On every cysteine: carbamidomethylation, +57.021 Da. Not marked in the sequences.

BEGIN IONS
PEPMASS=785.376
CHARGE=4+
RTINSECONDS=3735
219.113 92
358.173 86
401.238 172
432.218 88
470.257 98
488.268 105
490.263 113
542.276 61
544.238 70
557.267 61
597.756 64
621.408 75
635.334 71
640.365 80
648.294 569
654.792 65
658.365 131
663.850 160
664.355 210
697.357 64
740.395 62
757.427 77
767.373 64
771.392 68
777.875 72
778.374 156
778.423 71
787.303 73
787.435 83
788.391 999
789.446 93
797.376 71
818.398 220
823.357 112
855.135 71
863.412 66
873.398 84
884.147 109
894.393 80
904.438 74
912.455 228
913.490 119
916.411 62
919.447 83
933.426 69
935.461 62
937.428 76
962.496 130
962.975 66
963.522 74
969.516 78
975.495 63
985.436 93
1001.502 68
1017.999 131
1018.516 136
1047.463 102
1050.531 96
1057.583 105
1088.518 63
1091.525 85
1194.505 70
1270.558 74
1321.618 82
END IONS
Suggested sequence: AFASLINSQHDLEELYLM[+15.9949]NDGISEDAAR - 90%
Elemental formula: C134H208N36O49S
Explained intensity: 22%
Stretches of unproven order: A1-F2, A3-L5, I6-E14, L15-L17, G21-I22, S23-E24, D25-R28
Labelled peaks:
432.218  y4
648.294  y6 +SE
818.398  y8 +GI
933.426  y9 +D
1047.463  y10 +N
1194.505  y11 +M[+15.9949]
597.756  y11 2+
219.113  b2 +AF
490.263  b5 +ASL
778.374  b14 2+
544.238  y5-NH3

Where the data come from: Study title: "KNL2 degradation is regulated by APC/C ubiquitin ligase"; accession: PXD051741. The biological source of the sample is Arabidopsis thaliana. Recorded for this sample: extract: IgG bead affinity purification, in-gel tryptic digest. Protease used: trypsin. Instrument = maXis.